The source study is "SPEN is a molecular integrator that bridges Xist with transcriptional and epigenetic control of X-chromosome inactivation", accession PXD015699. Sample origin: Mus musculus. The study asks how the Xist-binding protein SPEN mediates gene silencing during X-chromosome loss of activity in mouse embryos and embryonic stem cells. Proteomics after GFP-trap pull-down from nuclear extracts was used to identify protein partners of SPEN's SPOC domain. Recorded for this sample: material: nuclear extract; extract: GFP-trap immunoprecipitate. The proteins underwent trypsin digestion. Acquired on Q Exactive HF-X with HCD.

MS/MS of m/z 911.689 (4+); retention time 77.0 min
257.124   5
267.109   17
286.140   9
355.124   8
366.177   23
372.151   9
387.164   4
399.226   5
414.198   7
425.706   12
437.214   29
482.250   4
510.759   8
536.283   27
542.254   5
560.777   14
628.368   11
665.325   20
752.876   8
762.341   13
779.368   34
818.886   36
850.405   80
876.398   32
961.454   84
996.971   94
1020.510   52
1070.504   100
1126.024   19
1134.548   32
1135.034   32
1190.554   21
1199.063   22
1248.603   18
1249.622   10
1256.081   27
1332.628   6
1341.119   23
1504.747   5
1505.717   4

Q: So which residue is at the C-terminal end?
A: R = arginine.

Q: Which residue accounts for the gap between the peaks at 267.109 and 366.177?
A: The observed gap, 99.068, agrees with the residue mass of valine (V), 99.068.

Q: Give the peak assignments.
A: 560.777 is y11++; 762.341 is y15++; 818.886 is y16++; 876.398 is y17++; 961.454 is y19++; 996.971 is y20++; 1070.504 is y21++; 1256.081 is y24++; 1341.119 is y26++; 267.109 is b2+; 366.177 is b3+; 437.214 is b4+; 536.283 is b5+; 665.325 is b6+; 779.368 is b7+; 850.405 is b8+; 425.706 is b8++; 482.250 is b9++; 1020.510 is b10+; 510.759 is b10++; 1504.747 is b14+; 752.876 is b14++; 1126.024 is y22-NH3++; 1332.628 is y26-NH3++; 257.124 is int(QQ); 286.140 is int(GLD); 372.151 is int(DQQ); 387.164 is int(NQSG); 399.226 is int(VAVE); 414.198 is int(AVEN)

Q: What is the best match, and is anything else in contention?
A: [Acetyl]-SHVAVENALGLDQQFAGLDLNSSDNQSGGSTASRR (firm)

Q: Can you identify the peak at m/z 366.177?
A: m/z 366.177, ion b3+, the first 3 residues (SHV), charge 1+.

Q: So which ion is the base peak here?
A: At m/z 1070.504 the ion is y21++, which denotes the last 21 residues (FAGLDLNSSDNQSGGSTASRR), charge 2+.

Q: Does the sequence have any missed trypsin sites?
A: Cleavage was missed after R34, for a total of 1.